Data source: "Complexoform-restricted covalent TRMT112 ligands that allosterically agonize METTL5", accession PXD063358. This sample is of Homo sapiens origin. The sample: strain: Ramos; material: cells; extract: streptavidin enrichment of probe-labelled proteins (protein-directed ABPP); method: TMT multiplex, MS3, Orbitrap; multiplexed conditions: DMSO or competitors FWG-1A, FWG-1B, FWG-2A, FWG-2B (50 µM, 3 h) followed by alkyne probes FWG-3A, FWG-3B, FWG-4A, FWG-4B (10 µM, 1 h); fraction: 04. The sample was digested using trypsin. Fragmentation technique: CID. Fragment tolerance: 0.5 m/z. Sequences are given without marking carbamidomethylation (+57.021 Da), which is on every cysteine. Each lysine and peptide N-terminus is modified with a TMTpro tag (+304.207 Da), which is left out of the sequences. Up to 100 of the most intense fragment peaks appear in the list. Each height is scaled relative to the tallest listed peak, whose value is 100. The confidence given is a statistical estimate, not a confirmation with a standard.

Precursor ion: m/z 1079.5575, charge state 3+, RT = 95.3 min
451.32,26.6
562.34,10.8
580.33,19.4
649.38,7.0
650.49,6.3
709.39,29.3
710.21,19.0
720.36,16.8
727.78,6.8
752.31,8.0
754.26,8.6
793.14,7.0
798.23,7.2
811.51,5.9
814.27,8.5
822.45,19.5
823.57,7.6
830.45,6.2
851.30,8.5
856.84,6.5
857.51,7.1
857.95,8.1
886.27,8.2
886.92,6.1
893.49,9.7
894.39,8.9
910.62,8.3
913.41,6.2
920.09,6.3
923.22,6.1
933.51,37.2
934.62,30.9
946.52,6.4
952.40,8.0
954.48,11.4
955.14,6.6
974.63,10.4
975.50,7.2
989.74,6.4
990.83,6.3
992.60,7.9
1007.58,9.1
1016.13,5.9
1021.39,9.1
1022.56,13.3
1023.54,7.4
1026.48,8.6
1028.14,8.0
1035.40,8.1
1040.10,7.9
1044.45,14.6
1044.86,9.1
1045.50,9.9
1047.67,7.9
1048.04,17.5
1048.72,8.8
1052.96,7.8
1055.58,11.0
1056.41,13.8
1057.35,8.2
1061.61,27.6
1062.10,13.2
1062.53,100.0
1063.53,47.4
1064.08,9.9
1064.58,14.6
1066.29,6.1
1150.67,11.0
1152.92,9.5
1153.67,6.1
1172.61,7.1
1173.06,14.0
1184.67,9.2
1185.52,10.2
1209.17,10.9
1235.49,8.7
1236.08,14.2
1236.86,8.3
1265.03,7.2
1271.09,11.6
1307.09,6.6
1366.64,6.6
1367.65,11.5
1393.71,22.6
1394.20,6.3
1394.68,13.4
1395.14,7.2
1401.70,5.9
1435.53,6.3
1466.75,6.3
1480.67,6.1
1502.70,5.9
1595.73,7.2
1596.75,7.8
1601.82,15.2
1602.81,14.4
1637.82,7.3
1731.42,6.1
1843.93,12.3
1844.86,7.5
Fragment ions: b7 1062.53; b7 isotope 1063.53; b6 933.51; y3 709.39; y1 451.32; y9 1393.71; y4 822.45; y2 580.33; b4 720.36; b12 1601.82; b7-H2O or b16++ 1044.45; b12 isotope 1602.81; b18++ 1173.06; y6 1022.56; b14 1843.93; y7 1150.67; y2-H2O 562.34; y5 893.49; y17++ 1152.92; y4 isotope 823.57; b14 isotope 1844.86; y6 isotope 1023.54; b3 649.38; b10 1401.70; b11 1502.70
Interpretation: ACIANVEPNQTVEINEQEALEEK [near certain, 99%]
PTMs: only the fixed ones | Molecular formula: C125[13C]14H228N32[15N]4O49S | Calculated monoisotopic mass: 3235.6528 Da | Error: -0.6 ppm | Intensity explained: 42% | Bond coverage: 15 of 22 | Neutral mass: 3235.651 Da | Order not shown by the fragments: A1-I3, N5-V6, P8-Q10, E13-I14, N15-E16